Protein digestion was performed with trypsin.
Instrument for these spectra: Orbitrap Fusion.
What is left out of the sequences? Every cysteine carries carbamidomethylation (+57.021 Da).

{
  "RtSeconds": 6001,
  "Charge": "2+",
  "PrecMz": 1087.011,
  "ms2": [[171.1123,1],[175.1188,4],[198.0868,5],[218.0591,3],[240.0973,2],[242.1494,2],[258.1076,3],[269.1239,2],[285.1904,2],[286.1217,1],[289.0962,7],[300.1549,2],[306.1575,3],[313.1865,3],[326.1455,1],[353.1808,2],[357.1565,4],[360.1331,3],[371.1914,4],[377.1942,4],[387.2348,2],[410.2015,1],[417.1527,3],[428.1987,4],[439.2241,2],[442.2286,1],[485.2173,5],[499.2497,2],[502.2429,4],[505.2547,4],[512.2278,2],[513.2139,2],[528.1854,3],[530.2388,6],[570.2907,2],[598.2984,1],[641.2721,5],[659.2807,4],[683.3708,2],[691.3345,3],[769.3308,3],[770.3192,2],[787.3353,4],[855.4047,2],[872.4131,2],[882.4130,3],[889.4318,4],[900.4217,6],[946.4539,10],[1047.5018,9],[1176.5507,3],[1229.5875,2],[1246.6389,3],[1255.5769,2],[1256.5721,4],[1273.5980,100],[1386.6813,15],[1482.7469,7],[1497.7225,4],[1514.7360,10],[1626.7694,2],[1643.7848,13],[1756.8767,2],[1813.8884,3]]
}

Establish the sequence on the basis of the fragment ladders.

The precursor is at m/z 1087.011, its charge is 2+, and its neutral mass is 2172.007 Da.

y-ion ladder, read starting at the C-terminus, from H2O plus a proton (19.018):
y1 175.1188: +156.1010 = R
y2 306.1575: +131.0387 = M
y3 377.1942: +71.0367 = A
y4 505.2547: +128.0605 = Q
y5 691.3345: +186.0798 = W
y7 889.4318: +198.0973 = a mass that would fit P + T
y8 946.4539: +57.0221 = G
y9 1047.5018: +101.0479 = T
y10 1176.5507: +129.0489 = E
y11 1273.5980: +97.0473 = P
y12 1386.6813: +113.0833 = L/I
y13 1514.7360: +128.0547 = Q
y14 1643.7848: +129.0488 = E
y15 1756.8767: +113.0919 = L/I
y16 1813.8884: +57.0117 = G
The gap from the last y ion to the whole peptide (MH+) is 359.13, which corresponds to a stretch of undetermined residues

b-ion series, N-terminus onward, starting at 1.007 (a proton):
b2 218.0591: +217.0518 = a mass that would fit C(+57.02) + G
b3 289.0962: +71.0371 = A
b4 360.1331: +71.0369 = A
b5 417.1527: +57.0196 = G
b6 530.2388: +113.0861 = L/I
b7 659.2807: +129.0419 = E
b8 787.3353: +128.0546 = Q
b9 900.4217: +113.0864 = L/I

So far the sequence reads [217.0518 Da]AAGLEQLPETG[198.0973 Da]WQAMR, with masses in place of the unread parts. I and L are not distinguished.

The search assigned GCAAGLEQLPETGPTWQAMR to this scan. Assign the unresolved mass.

217.0518 = GC[+57.0215] (calculated 217.052)
198.0973 = PT (calculated 198.100)
Its calculated mass is 2172.009 Da, and the precursor gives 2172.007.

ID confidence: 0.99
Identified fragments: 171.1123 [internal GL], 175.1188 [y1], 218.0591 [b2], 240.0973 [internal EQ-H2O], 242.1494 [internal QL], 258.1076 [internal EQ], 289.0962 [b3], 300.1549 [internal GLE], 306.1575 [y2], 313.1865 [internal AAGL], 353.1808 [internal LEQ-H2O], 360.1331 [b4], 371.1914 [internal LEQ], 377.1942 [y3], 417.1527 [b5], 502.2429 [a6], 505.2547 [y4], 512.2278 [b6-H2O], 530.2388 [b6], 641.2721 [b7-H2O], 659.2807 [b7], 691.3345 [y5], 769.3308 [b8-H2O], 770.3192 [b8-NH3], 787.3353 [b8], 872.4131 [y7-NH3], 882.4130 [b9-H2O], 889.4318 [y7], 900.4217 [b9], 946.4539 [y8], 1047.5018 [y9], 1176.5507 [y10], 1255.5769 [y11-H2O], 1256.5721 [y11-NH3], 1273.5980 [y11], 1386.6813 [y12], 1497.7225 [y13-NH3], 1514.7360 [y13], 1626.7694 [y14-NH3], 1643.7848 [y14], 1756.8767 [y15], 1813.8884 [y16]